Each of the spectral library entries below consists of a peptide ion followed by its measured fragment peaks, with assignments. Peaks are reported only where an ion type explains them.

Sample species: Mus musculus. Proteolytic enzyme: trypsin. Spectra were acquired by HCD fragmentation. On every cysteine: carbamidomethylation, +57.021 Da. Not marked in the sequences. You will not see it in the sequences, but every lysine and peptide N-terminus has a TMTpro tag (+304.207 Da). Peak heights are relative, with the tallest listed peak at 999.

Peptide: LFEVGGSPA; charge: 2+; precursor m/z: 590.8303
[120.081,19] <imm(F)>
[157.097,25] <int VG>
[167.082,12] <int SP-H2O>
[185.092,24] <int SP>
[187.108,999] <y2>
[202.082,17] <int GGS>
[256.129,25] <y3-H2O>
[274.140,36] <y3>
[305.214,20] <whole tag>
[313.151,26] <y4-H2O>
[370.172,16] <y5-H2O>
[390.304,35] <a1>
[418.299,141] <b1>
[565.367,107] <b2>
[581.825,11] <parent-H2O(2+)>
[666.415,38] <a3>
[694.410,409] <b3>
[765.483,29] <a4>
[775.468,17] <b4-H2O>
[793.478,209] <b4>
[850.500,100] <b5>
[907.521,179] <b6>
[966.558,157] <a7>
[976.542,116] <b7-H2O>
[994.553,306] <b7>
Confidence in the match: 99%

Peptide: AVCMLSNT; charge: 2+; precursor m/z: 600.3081
[120.066,20] <y1>
[183.113,10] <int LS-H2O>
[184.072,11] <int SN-H2O>
[201.123,25] <int LS>
[202.082,109] <int SN>
[216.098,245] <y2-H2O>
[217.082,315] <y2-NH3>
[234.109,82] <y2>
[292.079,13] <int CM>
[303.130,183] <y3-H2O>
[304.114,206] <y3-NH3>
[305.215,19] <whole tag>
[314.154,21] <int MLS-H2O>
[321.141,24] <y3>
[332.164,14] <int MLS>
[348.257,29] <a1>
[376.252,163] <b1>
[416.215,17] <y4-H2O>
[417.198,16] <y4-NH3>
[447.326,23] <a2>
[475.321,281] <b2>
[591.303,32] <parent-H2O(2+)>
[591.795,19] <parent-NH3(2+)>
[607.357,59] <a3>
[635.351,742] <b3>
[738.397,146] <a4>
[766.391,999] <b4>
[851.481,99] <a5>
[879.476,453] <b5>
[938.513,38] <a6>
[948.498,101] <b6-H2O>
[966.508,233] <b6>
[1080.549,10] <b7>
Confidence in the match: 99%

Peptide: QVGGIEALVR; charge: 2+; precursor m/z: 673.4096
[175.119,999] <y1>
[257.161,211] <y2-NH3>
[305.215,598] <whole tag>
[433.273,651] <b1>
[458.309,500] <y4>
[532.343,414] <b2>
[664.404,154] <parent-H2O(2+)>
[759.470,332] <b5>
[814.475,605] <y8>
[888.510,430] <b6>
[913.548,625] <y9>
[959.547,470] <b7>
[1072.635,372] <b8>
[1171.693,302] <b9>
Confidence in the match: 99%

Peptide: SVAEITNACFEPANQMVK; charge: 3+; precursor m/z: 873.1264
[120.081,201] <imm(F)>
[283.140,108] <int PAN>
[305.214,164] <whole tag>
[411.199,125] <int PANQ>
[451.321,999] <y1>
[491.316,121] <b2>
[546.313,270] <y7(2+)>
[550.389,434] <y2>
[562.353,144] <b3>
[681.430,389] <y3>
[691.395,613] <b4>
[804.479,431] <b5>
[809.489,113] <y4>
[923.530,130] <y5>
[1019.570,179] <b7>
[1090.607,319] <b8>
[1091.619,702] <y7>
[1250.637,122] <b9>
[1526.753,237] <b11>
Confidence in the match: 99%